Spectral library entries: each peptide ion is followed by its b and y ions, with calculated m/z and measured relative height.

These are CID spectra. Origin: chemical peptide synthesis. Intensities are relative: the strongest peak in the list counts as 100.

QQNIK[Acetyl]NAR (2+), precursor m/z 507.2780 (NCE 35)
175.119 4 y1
246.156 9 y2
257.124 4 b2
360.199 36 y3
379.219 9 y6(2+)
443.249 19 y7(2+)
484.251 9 b4
530.305 100 y4
643.389 8 y5
654.357 3 b5
757.432 15 y6
885.490 28 y7

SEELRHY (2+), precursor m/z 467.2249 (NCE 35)
182.081 23 y1
217.082 46 b2
294.666 5 y4(2+)
319.140 23 y2
346.124 26 b3
359.188 56 y5(2+)
376.688 67 b6(2+)
423.709 62 y6(2+)
459.209 97 b4
475.241 33 y3
588.325 54 y4
615.310 38 b5
717.368 100 y5
752.369 51 b6

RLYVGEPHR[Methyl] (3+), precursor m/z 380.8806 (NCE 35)
163.600 3 y2(2+)
189.135 14 y1
212.127 91 y3(2+)
266.666 2 b4(2+)
270.192 3 b2
295.176 5 b5(2+)
305.159 8 y5(2+)
326.194 20 y2
354.693 4 y6(2+)
359.698 11 b6(2+)
423.246 100 y3
433.256 26 b3
476.754 4 b8(2+)
532.324 38 b4
552.289 4 y4
589.346 38 b5
609.310 10 y5
718.388 35 b6

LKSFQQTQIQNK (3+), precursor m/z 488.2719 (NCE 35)
242.186 29 b2
251.653 12 y4(2+)
261.156 15 y2
302.676 6 b5(2+)
315.682 6 y5(2+)
329.218 3 b3
366.206 12 y6(2+)
366.706 26 b6(2+)
389.214 35 y3
417.229 32 b7(2+)
430.235 21 y7(2+)
481.259 21 b8(2+)
494.265 3 y8(2+)
502.298 100 y4
537.801 21 b9(2+)
601.830 47 b10(2+)
604.345 18 b5
611.315 32 y10(2+)
630.357 47 y5
658.852 9 b11(2+)
675.362 15 y11(2+)
731.405 24 y6
732.404 21 b6
833.452 15 b7
859.463 6 y7
961.510 6 b8

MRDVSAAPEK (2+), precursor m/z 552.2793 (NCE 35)
258.145 4 y5(2+)
276.155 3 y2
288.149 3 b2
373.208 45 y3
403.176 6 b3
444.245 8 y4
502.244 2 b4
515.282 3 y5
589.276 2 b5
602.314 4 y6
660.313 12 b6
701.383 6 y7
731.350 100 b7
816.410 7 y8
828.403 2 b8
957.446 29 b9

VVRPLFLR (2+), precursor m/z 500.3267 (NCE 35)
175.119 22 y1
199.144 6 b2
226.653 1 b4(2+)
288.203 2 y2
323.208 4 y5(2+)
355.245 33 b3
356.729 7 b6(2+)
401.258 7 y6(2+)
413.271 2 b7(2+)
435.271 6 y3
450.793 4 y7(2+)
452.298 1 b4
548.355 2 y4
565.382 9 b5
645.408 100 y5
712.450 30 b6
825.535 51 b7

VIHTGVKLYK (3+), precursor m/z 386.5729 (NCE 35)
213.160 7 b2
310.176 2 y2
350.219 2 b3
354.226 4 y6(2+)
404.750 5 y7(2+)
423.260 2 y3
473.279 100 y8(2+)
529.821 10 y9(2+)
707.445 1 y6
808.493 2 y7

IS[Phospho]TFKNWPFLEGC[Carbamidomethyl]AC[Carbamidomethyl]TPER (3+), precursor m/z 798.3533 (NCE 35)
281.090 1 b2
304.162 1 y2
329.154 3 b5(2+)
331.650 1 y5(2+)
367.169 1 y6(2+)
401.214 43 y3
447.184 6 y7(2+)
475.695 4 y8(2+)
479.215 6 b7(2+)
502.262 35 y4
527.742 2 b8(2+)
529.206 4 b4
540.216 11 y9(2+)
596.758 21 y10(2+)
601.276 14 b9(2+)
657.301 6 b5
657.818 17 b10(2+)
662.293 59 y5
670.292 5 y11(2+)
718.818 100 y12(2+)
722.339 25 b11(2+)
733.330 46 y6
750.850 17 b12(2+)
771.344 10 b6
811.858 13 y13(2+)
830.865 6 b13(2+)
866.384 12 b14(2+)
868.880 6 y14(2+)
893.360 32 y7
932.927 14 y15(2+)
946.399 10 b15(2+)
950.382 91 y8
957.423 22 b7
996.923 5 b16(2+)
1006.461 1 y16(2+)
1054.476 2 b8
1056.985 5 y17(2+)
1079.424 47 y9
1109.970 5 b18(2+)
1140.484 2 y18(2+)
1192.509 11 y10
1201.544 8 b9
1314.628 6 b10
1339.577 3 y11
1443.671 4 b11
1500.692 1 b12

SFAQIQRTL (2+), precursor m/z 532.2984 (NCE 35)
233.150 33 y2
235.108 31 b2
306.145 16 b3
379.730 7 y6(2+)
389.251 67 y3
415.248 40 y7(2+)
416.227 25 b7(2+)
434.203 24 b4
466.751 100 b8(2+)
488.782 15 y8(2+)
517.309 78 y4
547.287 33 b5
630.393 60 y5
675.346 22 b6
758.452 29 y6
829.489 47 y7
831.447 42 b7
932.495 15 b8

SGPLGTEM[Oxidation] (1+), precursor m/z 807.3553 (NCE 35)
242.114 2 b3
295.096 2 y2
355.198 4 b4
396.144 10 y3
412.219 5 b5
453.165 17 y4
513.267 17 b6
566.249 4 y5
642.309 41 b7
663.302 100 y6
720.323 4 y7

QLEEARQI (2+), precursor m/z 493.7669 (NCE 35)
242.150 38 b2
260.160 12 y2
364.190 25 b6(2+)
373.196 25 y6(2+)
416.262 100 y3
428.220 38 b7(2+)
487.299 100 y4
616.341 75 y5
727.373 12 b6
745.384 75 y6

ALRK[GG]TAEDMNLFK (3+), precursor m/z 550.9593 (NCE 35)
185.128 7 b2
261.158 2 y4(2+)
292.187 4 b4(2+)
294.181 32 y2
326.678 5 y5(2+)
341.230 18 b3
342.711 30 b5(2+)
378.230 74 b6(2+)
384.191 4 y6(2+)
407.265 12 y3
442.751 56 b7(2+)
448.713 3 y7(2+)
484.231 12 y8(2+)
500.265 55 b8(2+)
521.308 24 y4
534.755 8 y9(2+)
565.785 5 b9(2+)
583.367 16 b4
622.806 9 b10(2+)
652.349 47 y5
655.824 3 y10(2+)
679.348 19 b11(2+)
684.415 18 b5
733.875 41 y11(2+)
752.882 36 b12(2+)
755.452 17 b6
767.376 100 y6
790.417 6 y12(2+)
884.495 4 b7
896.418 85 y7
967.455 28 y8
999.522 2 b8
1068.503 3 y9

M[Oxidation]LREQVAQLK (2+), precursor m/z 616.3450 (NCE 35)
260.197 18 y2
261.127 32 b2
387.202 9 b6(2+)
388.255 18 y3
422.721 14 b7(2+)
459.293 18 y4
486.285 27 y8(2+)
542.827 5 y9(2+)
543.292 9 b9(2+)
546.270 5 b4
558.361 5 y5
674.329 9 b5
686.420 5 y6
773.397 23 b6
815.462 9 y7
844.435 59 b7
971.563 32 y8
972.493 55 b8
1084.647 82 y9
1085.577 100 b9